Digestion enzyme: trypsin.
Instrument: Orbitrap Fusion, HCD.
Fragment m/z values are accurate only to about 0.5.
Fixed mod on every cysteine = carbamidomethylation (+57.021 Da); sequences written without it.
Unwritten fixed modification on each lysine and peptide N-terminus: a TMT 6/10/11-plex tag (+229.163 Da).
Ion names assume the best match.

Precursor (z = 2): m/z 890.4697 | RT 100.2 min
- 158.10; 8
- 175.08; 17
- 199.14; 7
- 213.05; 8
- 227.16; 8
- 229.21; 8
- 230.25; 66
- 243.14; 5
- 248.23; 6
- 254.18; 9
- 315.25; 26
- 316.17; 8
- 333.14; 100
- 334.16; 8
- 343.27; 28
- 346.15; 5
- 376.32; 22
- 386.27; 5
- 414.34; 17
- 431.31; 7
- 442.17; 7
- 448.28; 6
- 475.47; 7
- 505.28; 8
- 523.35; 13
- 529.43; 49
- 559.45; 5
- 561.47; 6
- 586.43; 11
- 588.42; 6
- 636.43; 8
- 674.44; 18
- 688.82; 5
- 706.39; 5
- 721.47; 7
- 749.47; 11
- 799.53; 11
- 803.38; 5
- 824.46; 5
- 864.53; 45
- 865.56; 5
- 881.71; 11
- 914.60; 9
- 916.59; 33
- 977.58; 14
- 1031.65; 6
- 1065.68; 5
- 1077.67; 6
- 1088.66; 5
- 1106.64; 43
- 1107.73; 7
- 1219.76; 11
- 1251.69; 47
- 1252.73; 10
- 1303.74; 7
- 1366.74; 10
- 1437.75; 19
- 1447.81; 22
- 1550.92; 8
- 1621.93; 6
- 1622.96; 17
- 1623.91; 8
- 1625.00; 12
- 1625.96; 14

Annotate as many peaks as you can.
y3 = 333.14, b3 = 529.43, y11 = 1251.69, b6 = 864.53, b8 = 1106.64, y8 = 916.59, b1 = 343.27, a1 or y3-H2O = 315.25, b11 = 1447.81, y13 = 1437.75, y6 = 674.44, y1 = 175.08, b2 = 414.34, b7 = 977.58, b5 = 749.47, precursor-H2O++ = 881.71, b9 = 1219.76, b4 = 586.43, y11 M+1 = 1252.73, y12 = 1366.74, y1-NH3 = 158.10, a5 = 721.47, y4-NH3 = 431.31, b8 M+1 = 1107.73, y5 = 561.47, y9 = 1031.65, y4 = 448.28, b6 M+1 = 865.56, y7 = 803.38, a2 = 386.27, b8-H2O = 1088.66

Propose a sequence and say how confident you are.
LADGYDLEILDGTR (confident)

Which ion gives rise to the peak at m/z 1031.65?
The peak at m/z 1031.65 belongs to y9, i.e. the last 9 residues (DLEILDGTR), charge 1+.

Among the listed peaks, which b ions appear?
b1, b2, b3, b4, b5, b6, b7, b8, b9 and b11.

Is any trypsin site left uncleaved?
Missed cleavages: none.